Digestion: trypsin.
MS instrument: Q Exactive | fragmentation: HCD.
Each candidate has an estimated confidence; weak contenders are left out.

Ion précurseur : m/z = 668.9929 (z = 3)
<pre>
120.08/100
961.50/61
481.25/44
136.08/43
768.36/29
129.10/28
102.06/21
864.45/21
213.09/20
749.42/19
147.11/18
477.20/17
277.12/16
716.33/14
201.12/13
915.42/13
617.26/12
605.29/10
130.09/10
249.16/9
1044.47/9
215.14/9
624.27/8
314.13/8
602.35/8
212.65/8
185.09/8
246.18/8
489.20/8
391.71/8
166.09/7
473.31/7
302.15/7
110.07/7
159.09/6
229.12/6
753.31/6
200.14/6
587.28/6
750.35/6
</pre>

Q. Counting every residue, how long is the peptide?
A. A total of 16 residues.

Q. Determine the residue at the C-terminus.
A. K = lysine.

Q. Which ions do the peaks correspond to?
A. 147.11 y_1 +K, 246.18 y_2 +V, 473.31 y_4 +QV, 602.35 y_5 +E, 749.42 y_6 +F, 864.45 y_7 +D, 961.50 y_8 +P, 481.25 y_8²⁺, 605.29 b_5, 768.36 b_6 +Y, 915.42 b_7 +F, 1044.47 b_8 +E, 129.10 y_1-H2O, 130.09 y_1-NH3, 587.28 b_5-H2O, 750.35 b_6-H2O, 185.09 int(PD-CO), 213.09 int(PD), 277.12 int(FE), 314.13 int(PDT), 477.20 int(YPDT), 489.20 int(FEPD), 617.26 int(PDFEQ), 624.27 int(PDTYF), 716.33 int(PDFEQV), 753.31 int(PDTYFE), 102.06 imm. E, 120.08 imm. F, 136.08 imm. Y

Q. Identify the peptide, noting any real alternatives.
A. KYPDTYFEPDFEQVVK, probability 0.99

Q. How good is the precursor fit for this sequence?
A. Using the theoretical m/z of 668.9912, one obtains an error of +2.6 ppm.